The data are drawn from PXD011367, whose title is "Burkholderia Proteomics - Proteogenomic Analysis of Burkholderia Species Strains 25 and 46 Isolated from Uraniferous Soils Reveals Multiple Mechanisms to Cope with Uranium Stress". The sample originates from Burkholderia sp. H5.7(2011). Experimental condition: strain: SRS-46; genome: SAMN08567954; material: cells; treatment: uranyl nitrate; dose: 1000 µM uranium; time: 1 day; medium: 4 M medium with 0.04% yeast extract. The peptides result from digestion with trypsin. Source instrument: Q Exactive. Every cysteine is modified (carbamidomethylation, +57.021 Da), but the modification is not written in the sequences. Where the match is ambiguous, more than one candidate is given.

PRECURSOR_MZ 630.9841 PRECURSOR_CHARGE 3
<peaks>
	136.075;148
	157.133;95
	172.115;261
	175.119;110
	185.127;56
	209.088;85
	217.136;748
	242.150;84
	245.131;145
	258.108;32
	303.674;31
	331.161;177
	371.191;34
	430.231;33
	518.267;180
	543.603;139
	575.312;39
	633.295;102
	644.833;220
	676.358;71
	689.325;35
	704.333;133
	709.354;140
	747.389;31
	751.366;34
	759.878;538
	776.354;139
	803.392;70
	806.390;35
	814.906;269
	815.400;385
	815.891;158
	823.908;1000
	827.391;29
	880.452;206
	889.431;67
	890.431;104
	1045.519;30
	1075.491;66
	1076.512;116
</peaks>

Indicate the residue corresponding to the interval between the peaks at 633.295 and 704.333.
Peak-to-peak difference 71.038; matches alanine (A), residue mass 71.037.

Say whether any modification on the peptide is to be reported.
None to report.

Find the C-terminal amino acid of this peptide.
Arginine, i.e. R.

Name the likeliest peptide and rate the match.
MIQTESRLEVADNTGAR
Match confidence: confident, 99%

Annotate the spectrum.
175.119 is y1 +R | 518.267 is y5 | 633.295 is y6 +D | 704.333 is y7 +A | 803.392 is y8 +V | 1045.519 is y10 +LE | 644.833 is y12 2+ +SR | 709.354 is y13 2+ +E | 759.878 is y14 2+ +T | 823.908 is y15 2+ +Q | 880.452 is y16 2+ +I | 245.131 is b2 +MI | 751.366 is y14-NH3 2+ | 814.906 is y15-H2O 2+ | 815.400 is y15-NH3 2+ | 217.136 is a2 | 242.150 is int(IQ)

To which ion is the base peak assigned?
What appears at m/z 823.908 is y15 2+, namely the last 15 residues (QTESRLEVADNTGAR), charge 2+.

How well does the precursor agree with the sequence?
Theoretical m/z = 630.9828, thus error = +2.1 ppm.

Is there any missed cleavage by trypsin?
1 found, after R7.